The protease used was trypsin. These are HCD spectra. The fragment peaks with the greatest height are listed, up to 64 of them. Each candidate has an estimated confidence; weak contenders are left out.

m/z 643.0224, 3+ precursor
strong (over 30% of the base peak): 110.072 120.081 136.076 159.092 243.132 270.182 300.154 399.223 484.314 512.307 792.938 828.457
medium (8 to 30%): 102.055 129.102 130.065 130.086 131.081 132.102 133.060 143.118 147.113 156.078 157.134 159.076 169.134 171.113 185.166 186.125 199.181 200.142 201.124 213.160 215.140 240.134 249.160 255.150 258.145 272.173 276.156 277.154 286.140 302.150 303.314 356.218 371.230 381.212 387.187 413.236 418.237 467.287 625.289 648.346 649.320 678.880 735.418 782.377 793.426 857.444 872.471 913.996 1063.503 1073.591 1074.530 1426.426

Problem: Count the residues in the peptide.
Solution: 17 residues in total.

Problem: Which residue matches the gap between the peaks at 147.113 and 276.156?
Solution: A difference of 129.043 is observed; it matches glutamate (E), residue mass 129.043.

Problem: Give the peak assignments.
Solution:
ion	m/z
y(1)	147.113
y(2)	276.156
y(7)	857.444
y(11)^2	678.880
y(12)^2	735.418
y(13)^2	792.938
y(14)^2	828.457
b(2)	159.076
y(1)-H2O	129.102
y(1)-NH3	130.086
y(2)-H2O	258.145
a(2)	131.081
internal LAD	300.154
imm E	102.055
imm H	110.072
imm F	120.081

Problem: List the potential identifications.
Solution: TGLADLMVLRPSIFHEK (0.99)

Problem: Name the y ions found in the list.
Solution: y1, y2, y7, y11, y12, y13 and y14.

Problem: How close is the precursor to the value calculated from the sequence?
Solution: Calc. m/z 643.0205, error +2.9 ppm.

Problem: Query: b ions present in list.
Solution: b2.